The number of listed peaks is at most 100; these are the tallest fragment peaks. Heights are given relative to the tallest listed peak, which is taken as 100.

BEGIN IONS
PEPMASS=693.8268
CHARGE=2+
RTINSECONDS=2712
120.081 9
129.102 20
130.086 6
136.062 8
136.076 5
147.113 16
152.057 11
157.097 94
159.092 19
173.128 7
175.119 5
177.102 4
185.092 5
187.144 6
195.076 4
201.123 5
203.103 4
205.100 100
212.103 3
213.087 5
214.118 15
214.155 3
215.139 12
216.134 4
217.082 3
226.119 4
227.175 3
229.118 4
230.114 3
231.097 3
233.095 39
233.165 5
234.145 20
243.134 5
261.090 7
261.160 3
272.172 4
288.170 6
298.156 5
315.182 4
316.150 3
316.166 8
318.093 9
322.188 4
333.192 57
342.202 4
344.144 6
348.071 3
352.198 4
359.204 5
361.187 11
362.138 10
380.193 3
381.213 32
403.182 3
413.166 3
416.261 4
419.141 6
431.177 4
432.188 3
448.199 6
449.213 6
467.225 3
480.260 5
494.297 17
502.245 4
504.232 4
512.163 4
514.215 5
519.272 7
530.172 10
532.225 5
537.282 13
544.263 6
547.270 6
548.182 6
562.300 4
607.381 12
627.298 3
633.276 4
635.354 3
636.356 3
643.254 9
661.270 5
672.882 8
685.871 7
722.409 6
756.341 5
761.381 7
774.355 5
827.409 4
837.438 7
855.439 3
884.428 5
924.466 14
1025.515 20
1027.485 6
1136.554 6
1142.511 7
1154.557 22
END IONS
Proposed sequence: TMETSDDLLFSK
Confidence in the match: almost certain, 99%
Modifications: none
Theoretical neutral mass: 1385.6384 Da
Precursor error: +0.4 ppm
Matched intensity: 41%
Peaks accounted for: [(120.08, "immonium F"), (129.10, "y1-H2O"), (130.09, "y1-NH3"), (147.11, "y1"), (205.10, "a2"), (216.13, "y2-H2O"), (233.10, "b2"), (234.15, "y2"), (318.09, "internal-SDD"), (342.20, "internal-DLL"), (344.14, "internal-DDL"), (362.14, "b3"), (381.21, "y3"), (419.14, "internal-TSDD"), (431.18, "internal-SDDL"), (494.30, "y4"), (607.38, "y5"), (722.41, "y6"), (837.44, "y7"), (924.47, "y8"), (1025.52, "y9"), (1136.55, "y10-H2O"), (1154.56, "y10")]

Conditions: Taxon: Homo sapiens. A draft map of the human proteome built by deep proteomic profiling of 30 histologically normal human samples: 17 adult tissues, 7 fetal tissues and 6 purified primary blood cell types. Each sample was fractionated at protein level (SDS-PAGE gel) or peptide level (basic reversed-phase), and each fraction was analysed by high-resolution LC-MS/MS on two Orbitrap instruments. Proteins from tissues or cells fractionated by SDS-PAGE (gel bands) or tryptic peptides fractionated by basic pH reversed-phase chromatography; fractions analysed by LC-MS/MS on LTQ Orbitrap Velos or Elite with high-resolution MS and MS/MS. Sample details: clinical group: histologically normal; time: adult; material: monocytes; extract: basic reversed-phase peptide fractionation; method: basic reversed-phase fractionation, LTQ Orbitrap Elite; fraction: 19. Fragmentation method: HCD.